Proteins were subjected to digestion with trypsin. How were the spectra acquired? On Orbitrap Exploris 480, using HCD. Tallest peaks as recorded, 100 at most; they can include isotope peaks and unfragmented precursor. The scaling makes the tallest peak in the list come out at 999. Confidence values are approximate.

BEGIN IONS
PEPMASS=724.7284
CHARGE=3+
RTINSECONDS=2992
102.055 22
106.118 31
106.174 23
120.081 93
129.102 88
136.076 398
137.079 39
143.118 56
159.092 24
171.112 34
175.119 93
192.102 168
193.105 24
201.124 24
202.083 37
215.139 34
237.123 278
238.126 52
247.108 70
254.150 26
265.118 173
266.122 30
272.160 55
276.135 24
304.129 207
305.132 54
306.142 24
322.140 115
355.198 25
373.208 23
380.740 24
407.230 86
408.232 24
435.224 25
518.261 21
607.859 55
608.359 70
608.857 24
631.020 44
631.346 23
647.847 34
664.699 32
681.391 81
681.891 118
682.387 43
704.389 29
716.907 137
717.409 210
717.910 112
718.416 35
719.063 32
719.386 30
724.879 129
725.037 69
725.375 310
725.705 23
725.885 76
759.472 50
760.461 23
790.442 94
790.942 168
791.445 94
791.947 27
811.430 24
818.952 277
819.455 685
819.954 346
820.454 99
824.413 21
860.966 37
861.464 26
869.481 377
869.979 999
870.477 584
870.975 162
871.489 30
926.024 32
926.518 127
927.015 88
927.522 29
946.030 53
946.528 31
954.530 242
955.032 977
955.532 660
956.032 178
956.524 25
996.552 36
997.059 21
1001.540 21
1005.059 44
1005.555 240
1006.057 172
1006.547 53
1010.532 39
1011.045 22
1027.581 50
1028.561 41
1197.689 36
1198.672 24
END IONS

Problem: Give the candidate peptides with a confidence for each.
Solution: YTGLTGFAFGIGLDRLAMIR
Confidence: near certain

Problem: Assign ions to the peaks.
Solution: [(120.08, "immonium F"), (136.08, "immonium Y"), (137.08, "immonium Y M+1"), (175.12, "y1"), (237.12, "a2"), (238.13, "a2 M+1"), (247.11, "b2-H2O"), (254.15, "TGL-H2O internal"), (265.12, "b2"), (266.12, "b2 M+1"), (272.16, "TGL internal"), (276.14, "GFA internal"), (304.13, "b3-H2O"), (305.13, "b3-H2O M+1"), (322.14, "b3"), (373.21, "TGLT internal"), (407.23, "a4"), (408.23, "a4 M+1"), (435.22, "b4"), (518.26, "b5-H2O"), (607.86, "y11²⁺"), (608.36, "y11²⁺ M+1"), (608.86, "y11²⁺ M+2"), (681.39, "y12²⁺"), (681.89, "y12²⁺ M+1"), (682.39, "y12²⁺ M+2"), (716.91, "y13²⁺"), (717.41, "y13²⁺ M+1"), (717.91, "y13²⁺ M+2"), (718.42, "y13²⁺ M+3"), (759.47, "y6"), (790.44, "y14²⁺"), (790.94, "y14²⁺ M+1"), (791.45, "y14²⁺ M+2"), (791.95, "y14²⁺ M+3"), (818.95, "y15²⁺"), (860.97, "y16-NH3²⁺"), (861.46, "y16-NH3²⁺ M+1"), (869.48, "y16²⁺"), (926.02, "y17²⁺"), (954.53, "y18²⁺"), (1005.06, "y19²⁺"), (1027.58, "y9-NH3"), (1197.69, "y11-NH3")]

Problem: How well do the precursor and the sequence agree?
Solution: The deviation from the calculated m/z of 724.7260 is +3.3 ppm.

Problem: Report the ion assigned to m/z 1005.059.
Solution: m/z 1005.059 is labelled y19²⁺, which refers to the last 19 residues (TGLTGFAFGIGLDRLAMIR), charge 2+.

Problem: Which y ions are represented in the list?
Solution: y1, y6, y11, y12, y13, y14, y15, y16, y17, y18 and y19.

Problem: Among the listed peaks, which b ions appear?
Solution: b2, b3 and b4.